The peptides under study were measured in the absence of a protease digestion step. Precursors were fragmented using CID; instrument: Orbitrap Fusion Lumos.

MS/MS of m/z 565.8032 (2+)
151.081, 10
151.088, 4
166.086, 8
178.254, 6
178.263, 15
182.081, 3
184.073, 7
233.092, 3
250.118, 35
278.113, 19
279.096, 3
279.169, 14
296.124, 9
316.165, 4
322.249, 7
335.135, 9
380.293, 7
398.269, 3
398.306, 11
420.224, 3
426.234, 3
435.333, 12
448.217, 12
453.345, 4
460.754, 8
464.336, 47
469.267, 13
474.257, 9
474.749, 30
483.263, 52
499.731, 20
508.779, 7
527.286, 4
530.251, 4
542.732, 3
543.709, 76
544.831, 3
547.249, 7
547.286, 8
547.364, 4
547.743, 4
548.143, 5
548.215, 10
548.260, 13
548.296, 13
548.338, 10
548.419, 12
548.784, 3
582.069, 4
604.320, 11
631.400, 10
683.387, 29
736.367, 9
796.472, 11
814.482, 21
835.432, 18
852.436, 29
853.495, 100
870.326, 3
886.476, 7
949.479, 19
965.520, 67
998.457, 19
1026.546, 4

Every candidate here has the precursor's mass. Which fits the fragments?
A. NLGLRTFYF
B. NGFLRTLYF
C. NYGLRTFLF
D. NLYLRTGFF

Final answer: C, NYGLRTFLF. Matched ions (b and y): 4 for A, 4 for B, 15 for C and 4 for D.

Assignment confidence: high, 99%
Fragment ions:
166.09  y1
250.12  a2
278.11  b2
279.17  y2
335.14  b3
420.22  a4
426.23  y3
448.22  b4
474.26  b8-H2O²⁺
474.75  b8-NH3²⁺
483.26  b8²⁺
508.78  y8²⁺
527.29  y4
604.32  b5
683.39  y5
796.47  y6
852.44  b7
853.50  y7
965.52  b8